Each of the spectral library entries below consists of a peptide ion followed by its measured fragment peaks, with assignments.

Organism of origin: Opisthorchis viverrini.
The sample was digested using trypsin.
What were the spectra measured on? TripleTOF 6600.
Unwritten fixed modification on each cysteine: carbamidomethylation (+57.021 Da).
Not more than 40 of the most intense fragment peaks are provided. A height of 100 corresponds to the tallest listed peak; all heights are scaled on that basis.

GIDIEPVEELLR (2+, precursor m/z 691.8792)
<peaks>
1212.713 | 7
1212.641 | 19 = y10
1097.629 | 12 = y9
1097.563 | 10
992.513 | 5
984.575 | 34
984.526 | 34 = y8
984.482 | 17
855.541 | 9
855.489 | 100 = y7
855.467 | 41
554.274 | 5
548.262 | 5
530.325 | 9 = y4
528.271 | 16 = b5
500.265 | 21
483.243 | 7
455.227 | 7
428.242 | 7 = y7²⁺
423.205 | 5
415.177 | 11
401.286 | 5 = y3
399.213 | 12
375.200 | 10
371.250 | 12
371.213 | 9 = y6-NH3²⁺
286.142 | 33 = b3
283.173 | 10
265.166 | 5
229.138 | 7
201.121 | 9
179.126 | 5
177.111 | 22
171.117 | 5
155.074 | 7
143.113 | 15
133.092 | 12
133.085 | 48
131.068 | 9
113.070 | 5
</peaks>
Probability: 99%

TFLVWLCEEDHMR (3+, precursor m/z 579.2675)
<peaks>
1487.652 | 100 = y11
1374.595 | 83 = y10
1276.502 | 13
1258.527 | 22
1155.597 | 11
1089.444 | 40 = y8
976.369 | 35 = y7
976.275 | 11
816.332 | 21 = y6
811.914 | 11
744.880 | 22
744.356 | 39 = y11²⁺
740.406 | 56
739.908 | 11
687.271 | 17
679.375 | 16
638.781 | 50
638.260 | 83 = y9²⁺
582.834 | 17
561.332 | 21
558.251 | 17 = y4
551.321 | 17
517.275 | 17
497.177 | 11
488.674 | 11
483.179 | 11
479.238 | 11
461.268 | 28 = b4
443.250 | 11
443.204 | 11
362.211 | 31 = b3
357.073 | 17
249.143 | 22
249.117 | 50
221.131 | 83 = a2
215.136 | 22
185.164 | 39
175.118 | 17 = y1
159.089 | 22 = imm. W
133.084 | 44
</peaks>
Probability: 99%

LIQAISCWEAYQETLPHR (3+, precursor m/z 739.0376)
<peaks>
1860.873 | 79 = y15
1676.733 | 66 = y13
1476.888 | 17
1243.596 | 29 = y10
1226.655 | 16
1114.557 | 45 = y9
1043.575 | 18
1043.510 | 36 = y8
995.464 | 29
994.949 | 56 = y16²⁺
986.458 | 29 = y16-NH3²⁺
900.985 | 21
895.441 | 12
880.471 | 49 = y7
838.909 | 21
829.851 | 16 = y13-H2O²⁺
752.394 | 50 = y6
721.284 | 13
715.860 | 27
663.985 | 17
658.033 | 12
657.966 | 22
657.640 | 25
623.351 | 20 = y5
614.336 | 17
600.655 | 21
563.189 | 31 = int SCWE
426.265 | 12 = b4
409.229 | 62 = y3
355.232 | 37 = b3
312.177 | 12 = y2
242.151 | 17
227.178 | 41 = b2
200.099 | 30
199.183 | 100 = a2
199.168 | 21
175.120 | 26 = y1
136.076 | 25 = imm. Y
133.088 | 12
101.072 | 19 = imm. Q
</peaks>
Probability: 99%